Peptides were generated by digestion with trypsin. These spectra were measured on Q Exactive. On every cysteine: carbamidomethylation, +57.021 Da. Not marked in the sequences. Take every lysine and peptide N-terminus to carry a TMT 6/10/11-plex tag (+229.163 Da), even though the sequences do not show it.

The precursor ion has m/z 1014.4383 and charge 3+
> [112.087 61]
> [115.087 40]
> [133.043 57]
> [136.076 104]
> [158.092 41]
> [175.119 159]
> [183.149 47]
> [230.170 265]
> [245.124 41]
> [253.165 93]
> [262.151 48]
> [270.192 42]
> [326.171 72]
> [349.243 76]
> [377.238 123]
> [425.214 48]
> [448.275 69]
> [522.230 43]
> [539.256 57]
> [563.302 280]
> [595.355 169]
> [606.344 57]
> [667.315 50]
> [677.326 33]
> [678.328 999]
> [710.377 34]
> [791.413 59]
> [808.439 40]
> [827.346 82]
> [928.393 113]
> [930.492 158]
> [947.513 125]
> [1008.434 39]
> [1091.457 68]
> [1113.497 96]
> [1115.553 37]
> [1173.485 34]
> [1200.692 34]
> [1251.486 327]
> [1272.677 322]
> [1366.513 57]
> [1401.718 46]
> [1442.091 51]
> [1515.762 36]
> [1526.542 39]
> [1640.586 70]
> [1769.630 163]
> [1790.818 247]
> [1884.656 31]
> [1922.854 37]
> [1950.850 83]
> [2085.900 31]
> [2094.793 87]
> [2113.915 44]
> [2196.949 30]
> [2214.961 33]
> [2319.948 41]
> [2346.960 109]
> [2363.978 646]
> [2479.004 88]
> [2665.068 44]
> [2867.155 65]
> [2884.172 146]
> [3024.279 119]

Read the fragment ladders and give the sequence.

For precursor m/z 1014.4383 and charge 3+: neutral mass 3040.293 Da.

y series, reading in from the C-terminus, initial value water plus a proton (19.018):
y1 175.119: +156.101 = R
y2 262.151: +87.032 = S
y3 425.214: +163.063 = Y
y4 539.256: +114.042 = N
y5 667.315: +128.059 = Q
y6 827.346: +160.031 = C(+57.02)
y7 928.393: +101.047 = T
y8 1091.457: +163.064 = Y
y9 1251.486: +160.029 = C(+57.02)
y10 1366.513: +115.027 = D
y11 1526.542: +160.029 = C(+57.02)
y12 1640.586: +114.044 = N
y13 1769.630: +129.044 = E
y14 1884.656: +115.026 = D
y16 2094.793: +210.137 = possibly L/I + P (order not shown)
y18 2363.978: +269.185 = possibly L/I + R (order not shown)
y19 2479.004: +115.026 = D
y(n) 2665.068: +186.064 = possibly W, or A + D, or E + G (order not shown)
Whole peptide (MH+) minus the last y ion: 376.23 = F with the terminal +229.16

b ladder from the N-terminus, baseline proton = 1.007:
b1 377.238: +376.231 = F with the terminal +229.16
b2 448.275: +71.037 = A
b3 563.302: +115.027 = D
b4 678.328: +115.026 = D
b5 791.413: +113.085 = L/I
b6 947.513: +156.100 = R
b(n) 1272.677: +325.164 = unidentified residues
b(n) 1401.718: +129.041 = E
b(n) 1515.762: +114.044 = N
b(n) 1790.818: +275.056 = possibly C(+57.02) + D (order not shown)
b(n) 1950.850: +160.032 = C(+57.02)
b(n) 2113.915: +163.065 = Y
b(n) 2214.961: +101.046 = T

What the steps support is FADDLR<210.137>DENCDCYTCQNYSR; they leave the rest open. L is written for L/I.

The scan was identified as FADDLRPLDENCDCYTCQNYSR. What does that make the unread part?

PL accounts for the 210.137 gap (calc. 210.137).
Calculated mass 3040.295 Da; observed 3040.293 Da.

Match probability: 0.99
Interpreted peaks: {"112.087": "imm. R-NH3", "133.043": "imm. C(cam)", "136.076": "imm. Y", "158.092": "y1-NH3", "175.119": "y1", "230.170": "whole tag", "245.124": "y2-NH3", "262.151": "y2", "270.192": "int(LR)", "326.171": "int(PLD)", "349.243": "a1", "377.238": "b1", "425.214": "y3", "448.275": "b2", "522.230": "y4-NH3", "539.256": "y4", "563.302": "b3", "667.315": "y5", "678.328": "b4", "791.413": "b5", "827.346": "y6", "928.393": "y7", "930.492": "b6-NH3", "947.513": "b6", "1008.434": "prec-H2O+++", "1091.457": "y8", "1173.485": "y18-H2O++", "1251.486": "y9", "1272.677": "b9", "1366.513": "y10", "1401.718": "b10", "1515.762": "b11", "1526.542": "y11", "1640.586": "y12", "1769.630": "y13", "1790.818": "b13", "1884.656": "y14", "1922.854": "a14", "1950.850": "b14", "2094.793": "y16", "2113.915": "b15", "2196.949": "b16-H2O", "2214.961": "b16", "2346.960": "y18-NH3", "2363.978": "y18", "2479.004": "y19", "2665.068": "y21"}